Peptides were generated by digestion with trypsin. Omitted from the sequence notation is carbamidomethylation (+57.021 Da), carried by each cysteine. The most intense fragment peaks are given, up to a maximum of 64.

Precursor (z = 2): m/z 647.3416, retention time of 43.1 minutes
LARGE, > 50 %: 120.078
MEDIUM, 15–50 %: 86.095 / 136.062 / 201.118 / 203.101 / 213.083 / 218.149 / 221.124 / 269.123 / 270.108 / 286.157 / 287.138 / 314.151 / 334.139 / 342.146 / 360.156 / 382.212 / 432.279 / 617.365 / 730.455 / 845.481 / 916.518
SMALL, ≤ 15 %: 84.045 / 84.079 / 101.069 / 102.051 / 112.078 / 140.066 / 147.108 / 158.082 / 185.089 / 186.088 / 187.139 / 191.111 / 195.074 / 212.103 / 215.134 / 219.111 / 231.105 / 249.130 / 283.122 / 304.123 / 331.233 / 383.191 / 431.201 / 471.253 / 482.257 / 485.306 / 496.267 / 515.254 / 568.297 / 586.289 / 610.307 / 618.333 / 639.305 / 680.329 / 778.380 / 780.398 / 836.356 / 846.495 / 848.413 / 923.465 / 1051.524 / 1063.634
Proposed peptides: {"ETFADIGQTLAK": 0.50, "ETFADIGQTIAK": 0.50}
Mass alone cannot separate the I and L versions.
Annotated peaks, assuming the first: immonium E-H2O 84.045, immonium K-NH3 84.079, immonium L/I 86.095, immonium Q 101.069, a1 102.051, immonium F 120.078, y1 147.108, internal-GQ 186.088, y2-NH3 201.118, a2 203.101, b2-H2O 213.083, y2 218.149, internal-FA 219.111, b2 231.105, internal-GQT-H2O 269.123, internal-GQT 287.138, y3 331.233, internal-FAD 334.139, b3-H2O 360.156, b4-H2O 431.201, y4 432.279, y6 617.365, y7 730.455, y8 845.481, y8 M+1 846.495, y9 916.518